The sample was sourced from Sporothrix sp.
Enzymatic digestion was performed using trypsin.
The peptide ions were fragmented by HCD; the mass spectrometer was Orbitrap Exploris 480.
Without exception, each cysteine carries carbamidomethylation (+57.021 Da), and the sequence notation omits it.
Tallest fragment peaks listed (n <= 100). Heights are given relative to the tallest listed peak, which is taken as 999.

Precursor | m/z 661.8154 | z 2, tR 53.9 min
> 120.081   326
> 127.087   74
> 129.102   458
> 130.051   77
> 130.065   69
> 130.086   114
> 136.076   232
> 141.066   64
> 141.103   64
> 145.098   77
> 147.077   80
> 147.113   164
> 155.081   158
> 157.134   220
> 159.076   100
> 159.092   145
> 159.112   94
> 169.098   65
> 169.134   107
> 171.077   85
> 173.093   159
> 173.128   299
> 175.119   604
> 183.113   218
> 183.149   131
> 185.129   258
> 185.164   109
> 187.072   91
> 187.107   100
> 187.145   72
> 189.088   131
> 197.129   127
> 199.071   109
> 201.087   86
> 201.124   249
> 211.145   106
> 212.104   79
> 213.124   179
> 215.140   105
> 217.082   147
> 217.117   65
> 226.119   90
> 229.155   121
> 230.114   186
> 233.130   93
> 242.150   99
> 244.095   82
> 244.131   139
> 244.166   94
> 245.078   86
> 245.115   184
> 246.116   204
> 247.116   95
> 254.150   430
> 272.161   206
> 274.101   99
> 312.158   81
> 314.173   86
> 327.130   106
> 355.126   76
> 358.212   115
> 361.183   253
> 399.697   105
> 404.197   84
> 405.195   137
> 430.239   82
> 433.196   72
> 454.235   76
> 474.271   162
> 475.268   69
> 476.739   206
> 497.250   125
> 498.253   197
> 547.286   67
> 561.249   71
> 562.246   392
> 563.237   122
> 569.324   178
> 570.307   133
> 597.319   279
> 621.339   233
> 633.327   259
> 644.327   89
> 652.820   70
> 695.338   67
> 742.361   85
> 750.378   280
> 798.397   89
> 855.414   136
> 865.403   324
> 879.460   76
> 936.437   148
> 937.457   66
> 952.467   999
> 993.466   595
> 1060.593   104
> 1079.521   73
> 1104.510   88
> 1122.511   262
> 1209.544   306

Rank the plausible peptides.
LSEGADEFIADR [99%]

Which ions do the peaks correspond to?
- 175.119: y1+
- 993.466: y9+
- 120.081: imm(F)
- 865.403: y7+
- 1209.544: y11+
- 173.128: a2+
- 750.378: y6+
- 1122.511: y10+
- 361.183: y3+
- 201.124: b2+
- 621.339: y5+
- 183.113: b2-H2O+
- 474.271: y4+
- 936.437: y8+
- 274.101: internal SEG
- 1104.510: y10-H2O+
- 244.095: internal GAD
- 312.158: b3-H2O+
- 652.820: precursor-H2O++

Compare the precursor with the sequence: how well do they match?
The mass error is +0.9 ppm, as the calculated m/z is 661.8148.

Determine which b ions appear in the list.
b2.

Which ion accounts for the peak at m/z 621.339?
mz=621.339; ion=y5+; description=the last 5 residues (FIADR), charge 1+

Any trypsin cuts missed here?
Count: 0.